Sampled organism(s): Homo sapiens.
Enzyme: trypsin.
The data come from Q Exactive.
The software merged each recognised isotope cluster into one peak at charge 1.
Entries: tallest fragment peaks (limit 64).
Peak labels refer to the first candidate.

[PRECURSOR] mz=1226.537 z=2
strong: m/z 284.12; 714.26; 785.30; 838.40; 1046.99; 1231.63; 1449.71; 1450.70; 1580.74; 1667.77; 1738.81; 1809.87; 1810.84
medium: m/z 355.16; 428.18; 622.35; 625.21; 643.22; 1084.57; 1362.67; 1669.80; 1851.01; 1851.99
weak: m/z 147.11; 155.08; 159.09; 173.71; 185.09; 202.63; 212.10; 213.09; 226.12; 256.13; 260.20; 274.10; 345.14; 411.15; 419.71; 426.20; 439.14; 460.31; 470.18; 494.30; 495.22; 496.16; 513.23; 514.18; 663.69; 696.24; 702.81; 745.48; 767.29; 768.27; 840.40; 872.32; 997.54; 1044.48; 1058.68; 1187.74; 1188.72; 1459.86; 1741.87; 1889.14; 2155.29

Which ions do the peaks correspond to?
147.11,y1 +K
260.20,y2 +L
494.30,y4 +SF
622.35,y5 +Q
997.54,y8 +DFL
1084.57,y9 +S
1231.63,y10 +F
1362.67,y11 +M
1449.71,y12 +S
1580.74,y13 +M
1667.77,y14 +S
1738.81,y15 +A
1809.87,y16 +A
1046.99,y19++ +PGE
514.18,b5
643.22,b6 +E
714.26,b7 +A
785.30,b8 +A
872.32,b9 +S
439.14,b4-H2O
496.16,b5-H2O
625.21,b6-H2O
696.24,b7-H2O
767.29,b8-H2O
155.08,internal-PG
185.09,internal-DP-CO
213.09,internal-DP
284.12,internal-PGE
355.16,internal-PGEA
426.20,internal-PGEAA
513.23,internal-PGEAAS

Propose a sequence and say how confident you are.
EDDPGEAASMSMFSDFLQSFLK
Certainty: 99%
Next best: none in contention

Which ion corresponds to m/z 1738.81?
m/z: 1738.81 | Ion: y15 | Description: the last 15 residues (ASMSMFSDFLQSFLK), charge 1+

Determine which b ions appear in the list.
b5, b6, b7, b8 and b9.